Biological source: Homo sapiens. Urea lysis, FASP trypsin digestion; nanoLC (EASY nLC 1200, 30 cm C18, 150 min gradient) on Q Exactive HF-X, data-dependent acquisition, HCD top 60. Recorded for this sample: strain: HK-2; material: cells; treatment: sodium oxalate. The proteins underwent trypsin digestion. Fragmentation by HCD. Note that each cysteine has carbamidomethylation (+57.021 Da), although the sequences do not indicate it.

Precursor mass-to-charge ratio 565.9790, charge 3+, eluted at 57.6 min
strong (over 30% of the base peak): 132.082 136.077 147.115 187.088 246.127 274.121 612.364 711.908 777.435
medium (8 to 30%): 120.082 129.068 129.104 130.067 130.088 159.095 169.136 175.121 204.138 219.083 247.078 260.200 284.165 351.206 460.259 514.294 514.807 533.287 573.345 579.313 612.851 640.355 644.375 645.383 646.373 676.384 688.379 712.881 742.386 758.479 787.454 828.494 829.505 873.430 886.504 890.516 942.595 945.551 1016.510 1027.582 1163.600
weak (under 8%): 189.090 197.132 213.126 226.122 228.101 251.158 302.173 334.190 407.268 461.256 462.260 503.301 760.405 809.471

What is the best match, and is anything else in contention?
SWAGAPVHLGQGQFLK - 99%

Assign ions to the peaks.
120.082 is F immonium, 129.068 is int AG, 129.104 is y1-H2O, 130.088 is y1-NH3, 147.115 is y1, 159.095 is W immonium, 169.136 is int PV-CO, 197.132 is int PV, 204.138 is y3(2+), 226.122 is int GAP, 246.127 is a2, 260.200 is y2, 274.121 is b2, 334.190 is int PVH, 407.268 is y3, 514.294 is y9(2+), 612.364 is y11(2+), 676.384 is y13(2+), 711.908 is y14(2+), 760.405 is y7-NH3, 777.435 is y7, 890.516 is y8, 1027.582 is y9

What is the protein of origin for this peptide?
Nestin (NES, P48681), residues 1590 to 1605.

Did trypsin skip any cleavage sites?
Missed cleavages: none.

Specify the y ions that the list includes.
y1, y2, y3, y7, y8, y9, y11, y13 and y14.